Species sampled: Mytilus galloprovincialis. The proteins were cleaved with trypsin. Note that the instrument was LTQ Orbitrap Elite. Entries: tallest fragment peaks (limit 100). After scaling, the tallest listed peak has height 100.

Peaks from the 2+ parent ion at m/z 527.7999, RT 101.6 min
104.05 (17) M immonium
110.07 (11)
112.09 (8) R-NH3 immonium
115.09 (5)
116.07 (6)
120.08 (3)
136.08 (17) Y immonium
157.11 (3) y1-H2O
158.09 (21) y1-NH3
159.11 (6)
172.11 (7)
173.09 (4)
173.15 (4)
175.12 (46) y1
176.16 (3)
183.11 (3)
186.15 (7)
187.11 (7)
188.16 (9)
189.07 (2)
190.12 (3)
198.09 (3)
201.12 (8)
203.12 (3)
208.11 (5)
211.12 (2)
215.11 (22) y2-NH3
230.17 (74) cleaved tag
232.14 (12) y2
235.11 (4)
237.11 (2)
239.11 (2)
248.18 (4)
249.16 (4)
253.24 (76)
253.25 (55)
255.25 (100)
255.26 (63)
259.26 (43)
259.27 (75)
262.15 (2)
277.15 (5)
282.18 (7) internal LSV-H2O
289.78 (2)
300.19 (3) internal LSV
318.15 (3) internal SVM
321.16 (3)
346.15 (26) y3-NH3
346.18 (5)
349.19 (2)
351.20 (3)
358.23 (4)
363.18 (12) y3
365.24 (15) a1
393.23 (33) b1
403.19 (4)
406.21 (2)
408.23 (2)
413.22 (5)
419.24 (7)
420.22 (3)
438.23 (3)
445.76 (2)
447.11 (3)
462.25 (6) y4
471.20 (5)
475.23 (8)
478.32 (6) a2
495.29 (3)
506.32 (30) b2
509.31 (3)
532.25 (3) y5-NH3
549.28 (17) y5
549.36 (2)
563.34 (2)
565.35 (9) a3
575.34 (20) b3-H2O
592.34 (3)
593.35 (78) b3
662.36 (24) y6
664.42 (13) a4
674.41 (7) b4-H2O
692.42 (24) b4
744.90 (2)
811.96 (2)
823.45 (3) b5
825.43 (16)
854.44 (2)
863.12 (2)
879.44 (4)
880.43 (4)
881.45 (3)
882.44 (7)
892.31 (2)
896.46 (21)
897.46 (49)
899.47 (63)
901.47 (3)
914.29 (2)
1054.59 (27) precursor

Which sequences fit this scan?
[TMT6plex]-YLSVMGR
Match probability: 0.99

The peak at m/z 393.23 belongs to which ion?
The peak at m/z 393.23 comes from b1, that is, the first residue (Y), charge 1+.

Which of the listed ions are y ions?
y1, y2, y3, y4, y5 and y6.